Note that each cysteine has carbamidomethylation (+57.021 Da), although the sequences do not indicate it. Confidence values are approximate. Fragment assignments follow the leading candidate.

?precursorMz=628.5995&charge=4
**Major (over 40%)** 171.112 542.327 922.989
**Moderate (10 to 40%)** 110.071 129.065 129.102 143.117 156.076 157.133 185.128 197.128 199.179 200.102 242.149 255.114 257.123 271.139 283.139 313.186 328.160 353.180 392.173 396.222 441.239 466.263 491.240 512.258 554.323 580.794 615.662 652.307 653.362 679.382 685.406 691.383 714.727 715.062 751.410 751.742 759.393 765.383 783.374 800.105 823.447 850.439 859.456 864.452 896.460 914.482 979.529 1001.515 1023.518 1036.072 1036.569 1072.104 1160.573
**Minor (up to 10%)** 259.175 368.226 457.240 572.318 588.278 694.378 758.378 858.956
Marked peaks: 542.327 = y5, 679.382 = y6, 1023.518 = y9, 512.258 = y9(2+), 1160.573 = y10, 580.794 = y10(2+), 759.393 = y13(2+), 823.447 = y14(2+), 858.956 = y15(2+), 922.989 = y17(2+), 615.662 = y17(3+), 979.529 = y18(2+), 653.362 = y18(3+), 1036.072 = y19(2+), 714.727 = y20(3+), 800.105 = y23(3+), 171.112 = b2, 242.149 = b3, 441.239 = b5, 554.323 = b6, 751.410 = b22(3+), 129.102 = y1-18, 850.439 = y15-17(2+), 914.482 = y17-17(2+), 353.180 = b4-17, 143.117 = a2, 129.065 = internal GA, 157.133 = internal AL-28, 185.128 = internal AL, 200.102 = internal AQ, 257.123 = internal GAQ, 271.139 = internal AQA, 283.139 = internal PGQ, 313.186 = internal QAL, 328.160 = internal GAQA, 396.222 = internal PGQL, 110.071 = immonium H, 715.062 = y20(3+) 13C, 751.742 = b22(3+) 13C, 859.456 = y15(2+) 13C, 1036.569 = y19(2+) 13C
Ranking:
  LGAQALLGAAKMLLHSEQHPGQLK (confidence 0.99)
Calculated mass: 2510.3791 Da | Error: -4.1 ppm | Share of listed intensity explained: 73% | Backbone bonds with an ion: 15 of 23 | Protein: Pyrroline-5-carboxylate reductase 1, mitochondrial (PYCR1, P32322) | Protein positions: 205-228 | Precursor neutral mass: 2510.369 Da

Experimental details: Source species: Homo sapiens. Proteins were cut into peptides with trypsin. These are HCD spectra.